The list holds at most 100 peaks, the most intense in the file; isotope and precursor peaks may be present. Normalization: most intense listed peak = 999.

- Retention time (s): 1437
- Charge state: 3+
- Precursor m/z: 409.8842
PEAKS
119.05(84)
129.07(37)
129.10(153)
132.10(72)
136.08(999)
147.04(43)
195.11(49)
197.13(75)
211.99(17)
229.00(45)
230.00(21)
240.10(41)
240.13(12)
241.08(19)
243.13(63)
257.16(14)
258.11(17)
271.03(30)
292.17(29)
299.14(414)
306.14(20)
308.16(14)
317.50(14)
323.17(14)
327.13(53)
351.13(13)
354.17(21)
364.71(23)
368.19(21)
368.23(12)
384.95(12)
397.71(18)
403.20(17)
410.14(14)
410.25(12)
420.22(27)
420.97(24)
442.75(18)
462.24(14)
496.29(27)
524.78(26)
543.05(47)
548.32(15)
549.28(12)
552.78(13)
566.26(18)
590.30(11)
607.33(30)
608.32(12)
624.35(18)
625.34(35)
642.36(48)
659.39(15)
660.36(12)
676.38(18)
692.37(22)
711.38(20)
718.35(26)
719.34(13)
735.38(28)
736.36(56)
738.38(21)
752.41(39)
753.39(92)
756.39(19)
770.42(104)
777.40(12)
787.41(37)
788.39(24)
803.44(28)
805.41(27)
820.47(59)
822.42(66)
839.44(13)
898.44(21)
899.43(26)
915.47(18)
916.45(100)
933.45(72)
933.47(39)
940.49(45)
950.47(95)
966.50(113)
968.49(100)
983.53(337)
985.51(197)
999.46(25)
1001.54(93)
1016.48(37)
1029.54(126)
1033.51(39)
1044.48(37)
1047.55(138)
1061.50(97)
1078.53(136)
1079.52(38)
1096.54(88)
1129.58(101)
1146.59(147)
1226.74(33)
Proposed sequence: YYKKQQEQL
Probability correct: 0.99
Molecular formula: C56H86N14O17 | Theoretical neutral mass: 1226.6295 Da | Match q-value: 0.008 | Protein match: Forkhead box protein P4 (FOXP4, Q8IVH2) | Organism: Homo sapiens | Observed mass: 1226.631 Da | Stretches of unproven order: none
Annotation: 132.10 [y_1] | 136.08 [Imm-Y] | 240.10 [internal QE-H2O] | 243.13 [y_2-NH3] | 257.16 [internal KQ] | 258.11 [internal QE] | 292.17 [b_4++] | 299.14 [a_2] | 327.13 [b_2] | 420.22 [b_6++] | 442.75 [y_7-NH3++] | 548.32 [internal YKKQ] | 711.38 [b_5] | 756.39 [y_6-NH3] | 822.42 [b_6-NH3] | 839.44 [b_6] | 940.49 [a_7] | 950.47 [b_7-H2O] | 968.49 [b_7] | 1047.55 [y_8-NH3] | 1078.53 [b_8-H2O] | 1079.52 [b_8-NH3] | 1096.54 [b_8]

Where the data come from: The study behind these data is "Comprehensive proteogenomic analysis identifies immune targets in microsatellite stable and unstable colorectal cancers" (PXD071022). Sample from Homo sapiens. Experimental condition: material: primary tumor tissue (large intestine); clinical group: colorectal adenocarcinoma; extract: HLA class I peptides (W6/32 immunoprecipitation). The workflow contained no protease digestion step. Recorded on Orbitrap Ascend.